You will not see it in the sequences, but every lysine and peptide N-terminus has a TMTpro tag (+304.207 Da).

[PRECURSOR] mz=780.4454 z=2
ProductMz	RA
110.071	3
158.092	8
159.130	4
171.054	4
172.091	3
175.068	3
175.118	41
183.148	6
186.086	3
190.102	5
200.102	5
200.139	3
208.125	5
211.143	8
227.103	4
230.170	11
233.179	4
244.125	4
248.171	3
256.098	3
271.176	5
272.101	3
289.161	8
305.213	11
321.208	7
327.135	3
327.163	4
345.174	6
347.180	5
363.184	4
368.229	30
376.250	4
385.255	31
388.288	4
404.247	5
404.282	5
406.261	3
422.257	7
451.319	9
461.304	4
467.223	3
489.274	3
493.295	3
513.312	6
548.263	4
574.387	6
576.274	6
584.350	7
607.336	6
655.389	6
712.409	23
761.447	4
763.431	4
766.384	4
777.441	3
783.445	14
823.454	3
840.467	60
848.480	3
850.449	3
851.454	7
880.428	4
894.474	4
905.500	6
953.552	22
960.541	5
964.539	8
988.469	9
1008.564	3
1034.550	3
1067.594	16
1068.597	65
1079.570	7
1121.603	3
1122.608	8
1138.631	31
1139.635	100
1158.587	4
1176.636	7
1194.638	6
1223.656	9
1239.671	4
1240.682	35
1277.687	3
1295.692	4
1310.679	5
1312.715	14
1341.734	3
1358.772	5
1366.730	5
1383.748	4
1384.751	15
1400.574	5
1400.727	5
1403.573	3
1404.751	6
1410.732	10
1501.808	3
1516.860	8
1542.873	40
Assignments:
y1: 175.118
y3: 385.255
y4: 513.312
y5: 584.350
b1: 406.261
b5: 761.447
y1-NH3: 158.092
y2-NH3: 271.176
y3-NH3: 368.229
cleaved tag: 305.213
Candidate: TANLGAGSAQPLR (fairly high, 90%)
Monoisotopic mass: 1558.8752 Da
Precursor mass error: +0.7 ppm
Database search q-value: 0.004
Protein match: Apolipoprotein E (Apoe, Q3UEE7)
Location: 202-214
Protein's organism: Mus musculus
Precursor neutral mass: 1558.876 Da
Residues the ladder does not order: A2-G5, A6-S8, P11-L12

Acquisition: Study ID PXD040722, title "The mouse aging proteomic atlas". Origin (species): Mus musculus. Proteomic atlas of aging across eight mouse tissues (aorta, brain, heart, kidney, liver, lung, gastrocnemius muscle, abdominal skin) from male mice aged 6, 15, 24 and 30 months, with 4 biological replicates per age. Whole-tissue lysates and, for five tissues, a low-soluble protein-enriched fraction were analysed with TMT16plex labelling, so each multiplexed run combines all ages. The sample: strain: C57BL/6J; genotype: wild type; mixed in run: ages 6, 15, 24 and 30 months. Proteins were cut into peptides with trypsin. Spectra from Orbitrap Fusion Lumos.